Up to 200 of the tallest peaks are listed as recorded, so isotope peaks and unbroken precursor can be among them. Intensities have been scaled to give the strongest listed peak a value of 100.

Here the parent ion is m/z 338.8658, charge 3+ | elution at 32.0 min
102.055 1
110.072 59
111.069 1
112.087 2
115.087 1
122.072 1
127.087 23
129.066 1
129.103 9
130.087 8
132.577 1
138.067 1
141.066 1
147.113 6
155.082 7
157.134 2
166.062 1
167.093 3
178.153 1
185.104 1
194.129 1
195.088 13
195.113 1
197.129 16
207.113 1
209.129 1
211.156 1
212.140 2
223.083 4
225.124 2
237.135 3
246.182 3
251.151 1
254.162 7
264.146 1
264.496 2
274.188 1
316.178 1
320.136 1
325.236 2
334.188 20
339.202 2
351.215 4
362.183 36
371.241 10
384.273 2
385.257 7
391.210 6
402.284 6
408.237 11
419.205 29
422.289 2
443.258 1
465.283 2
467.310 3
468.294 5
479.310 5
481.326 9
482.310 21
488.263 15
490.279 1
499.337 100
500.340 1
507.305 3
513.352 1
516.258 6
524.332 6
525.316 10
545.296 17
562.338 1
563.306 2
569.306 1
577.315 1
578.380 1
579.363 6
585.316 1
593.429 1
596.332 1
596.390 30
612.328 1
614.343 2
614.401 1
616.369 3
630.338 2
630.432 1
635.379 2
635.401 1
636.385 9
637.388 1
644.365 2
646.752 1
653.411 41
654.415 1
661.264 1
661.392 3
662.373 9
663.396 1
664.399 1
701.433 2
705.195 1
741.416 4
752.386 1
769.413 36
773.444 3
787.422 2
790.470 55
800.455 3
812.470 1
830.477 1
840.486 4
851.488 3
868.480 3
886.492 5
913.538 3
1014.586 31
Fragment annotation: 147.113 -> y1 +K, 246.182 -> y2 +V, 402.284 -> y3 +R, 499.337 -> y4 +P, 596.390 -> y5 +P, 653.411 -> y6 +G, 790.470 -> y7 +H, 225.124 -> b2 +(pyro)-QL, 362.183 -> b3 +H, 419.205 -> b4 +G, 516.258 -> b5 +P, 769.413 -> b7 +PR, 868.480 -> b8 +V, 129.103 -> y1-H2O, 130.087 -> y1-NH3, 384.273 -> y3-H2O, 385.257 -> y3-NH3, 481.326 -> y4-H2O, 482.310 -> y4-NH3, 579.363 -> y5-NH3, 636.385 -> y6-NH3, 773.444 -> y7-NH3, 207.113 -> b2-H2O, 752.386 -> b7-NH3, 197.129 -> a2, 334.188 -> a3, 391.210 -> a4, 488.263 -> a5, 741.416 -> a7, 840.486 -> a8, 1014.586 -> prec, 127.087 -> int GP-CO, 155.082 -> int GP, 167.093 -> int HG-CO, 195.088 -> int HG, 195.113 -> int PP, 251.151 -> int LH, 254.162 -> int PR, 351.215 -> int PPR, 408.237 -> int GPPR, 110.072 -> imm. H, 112.087 -> imm. R-NH3, 500.340 -> y4 iso1, 637.388 -> y6-NH3 iso1, 654.415 -> y6 iso1
Call: (pyro)-QLHGPPRVK
Confidence: high, 99%
Monoisotopic mass: 1013.5770 Da | Precursor mass error: -1.5 ppm | Bond coverage: 7 of 8 | Protein's organism: Homo sapiens | Stretches of unproven order: Q1-L2

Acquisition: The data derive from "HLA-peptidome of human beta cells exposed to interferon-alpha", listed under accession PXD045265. The sample derives from Homo sapiens. Conditions of this sample: strain: ECN90 beta-cell line; material: pancreatic beta cells; treatment: interferon-alpha; fraction: even HPLC fractions pool. Protease treatment was omitted before the peptides were measured. The mass spectrometer was Q Exactive HF.